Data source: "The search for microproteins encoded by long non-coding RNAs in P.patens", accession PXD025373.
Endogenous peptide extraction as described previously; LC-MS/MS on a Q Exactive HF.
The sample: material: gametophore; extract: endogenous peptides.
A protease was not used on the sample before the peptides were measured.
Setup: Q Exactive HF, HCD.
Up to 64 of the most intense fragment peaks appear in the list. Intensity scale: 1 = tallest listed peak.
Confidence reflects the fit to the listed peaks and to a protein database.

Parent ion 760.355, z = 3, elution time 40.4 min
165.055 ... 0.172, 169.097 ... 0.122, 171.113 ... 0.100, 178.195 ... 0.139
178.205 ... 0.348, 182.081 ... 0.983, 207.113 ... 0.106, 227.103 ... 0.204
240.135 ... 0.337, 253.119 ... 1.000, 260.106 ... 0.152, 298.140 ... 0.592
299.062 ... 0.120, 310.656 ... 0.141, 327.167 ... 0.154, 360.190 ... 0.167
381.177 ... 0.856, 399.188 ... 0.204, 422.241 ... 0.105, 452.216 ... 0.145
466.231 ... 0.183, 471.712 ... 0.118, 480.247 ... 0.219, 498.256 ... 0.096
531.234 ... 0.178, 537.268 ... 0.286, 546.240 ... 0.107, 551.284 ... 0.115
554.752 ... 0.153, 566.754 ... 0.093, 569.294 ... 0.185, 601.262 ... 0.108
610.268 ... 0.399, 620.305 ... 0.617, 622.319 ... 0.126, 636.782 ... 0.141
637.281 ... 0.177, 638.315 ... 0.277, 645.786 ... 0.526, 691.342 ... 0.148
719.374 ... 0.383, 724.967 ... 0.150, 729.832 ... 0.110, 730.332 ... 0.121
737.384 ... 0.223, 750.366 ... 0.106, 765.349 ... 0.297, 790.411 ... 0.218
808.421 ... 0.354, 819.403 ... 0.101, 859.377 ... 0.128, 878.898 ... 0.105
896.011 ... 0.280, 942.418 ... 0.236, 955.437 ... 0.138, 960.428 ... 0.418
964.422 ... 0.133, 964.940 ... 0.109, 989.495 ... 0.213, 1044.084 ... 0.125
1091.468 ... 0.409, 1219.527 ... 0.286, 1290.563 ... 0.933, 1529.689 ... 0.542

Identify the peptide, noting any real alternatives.
TGPASKDDSTMQAPAAPEATVAY
Probability: 99%
Alternatives: none

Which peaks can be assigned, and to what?
182.081: y1 +Y
253.119: y2 +A
750.366: y7
989.495: y10 +PAA
327.167: b4
859.377: b9
960.428: b10 +T
1091.468: b11 +M
546.240: b11^2
1219.527: b12 +Q
610.268: b12^2
1290.563: b13 +A
645.786: b13^2
729.832: b15^2 +PA
1529.689: b16 +A
765.349: b16^2
942.418: b10-H2O
471.712: b10-H2O^2
601.262: b12-H2O^2
636.782: b13-H2O^2
955.437: b20-H2O^2
169.097: PA internal
171.113: VA internal
227.103: PE internal
240.135: APA internal
260.106: MQ internal
298.140: APE internal
399.188: PEAT internal
466.231: PAAPE internal
498.256: PEATV internal
537.268: PAAPEA internal
569.294: PEATVA internal
637.281: b13-H2O^2 iso1
730.332: b15^2 iso1

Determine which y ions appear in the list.
y1, y2, y7 and y10.

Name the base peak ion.
The peak at m/z 253.119 is assigned to y2, which represents the last 2 residues (AY), charge 1+.

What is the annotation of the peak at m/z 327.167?
The ion b4 accounts for m/z 327.167: the first 4 residues (TGPA), charge 1+.